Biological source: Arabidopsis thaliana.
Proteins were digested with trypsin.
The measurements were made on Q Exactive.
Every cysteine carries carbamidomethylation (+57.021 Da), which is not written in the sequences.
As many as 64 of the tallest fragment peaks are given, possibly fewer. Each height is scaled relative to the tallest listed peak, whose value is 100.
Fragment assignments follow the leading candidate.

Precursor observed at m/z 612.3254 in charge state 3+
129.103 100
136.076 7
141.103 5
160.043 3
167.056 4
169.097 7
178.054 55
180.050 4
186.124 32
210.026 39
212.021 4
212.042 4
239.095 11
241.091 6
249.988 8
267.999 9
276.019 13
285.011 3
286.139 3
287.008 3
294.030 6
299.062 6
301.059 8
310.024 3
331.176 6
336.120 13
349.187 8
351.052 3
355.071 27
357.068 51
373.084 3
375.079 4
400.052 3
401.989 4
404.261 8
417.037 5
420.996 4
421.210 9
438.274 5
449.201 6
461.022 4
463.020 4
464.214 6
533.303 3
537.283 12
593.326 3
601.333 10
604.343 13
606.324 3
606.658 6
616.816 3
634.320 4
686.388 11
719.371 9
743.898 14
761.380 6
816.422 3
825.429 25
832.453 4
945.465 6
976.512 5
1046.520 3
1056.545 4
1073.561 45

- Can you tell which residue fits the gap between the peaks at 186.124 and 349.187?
  The observed gap, 163.063, agrees with the residue mass of tyrosine (Y), 163.063.

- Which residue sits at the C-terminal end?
  K (lysine).

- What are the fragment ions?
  {"y(3) +TRK": 404.26, "y(4) +E": 533.30, "y(5) +A": 604.34, "y(6) +D": 719.37, "y(7) +L": 832.45, "y(9) +GS": 976.51, "y(10) +P": 1073.56, "y(10)++": 537.28, "y(11)++ +K": 601.33, "y(13)++ +GL": 686.39, "y(14)++ +D": 743.90, "y(15)++ +Y": 825.43, "b(2) +GK": 186.12, "b(3) +Y": 349.19, "b(4) +D": 464.21, "b(6) +GL": 634.32, "y(1)-H2O": 129.10, "y(10)-NH3": 1056.55, "y(15)-H2O++": 816.42, "b(2)-NH3": 169.10, "b(3)-H2O": 331.18, "p-H2O+++": 606.32, "p-NH3+++": 606.66, "internal DGL": 286.14, "internal YDG": 336.12, "internal YDGL": 449.20, "imm Y": 136.08}

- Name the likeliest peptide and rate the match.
  GKYDGLKPGSLDAETRK (prob. 0.99)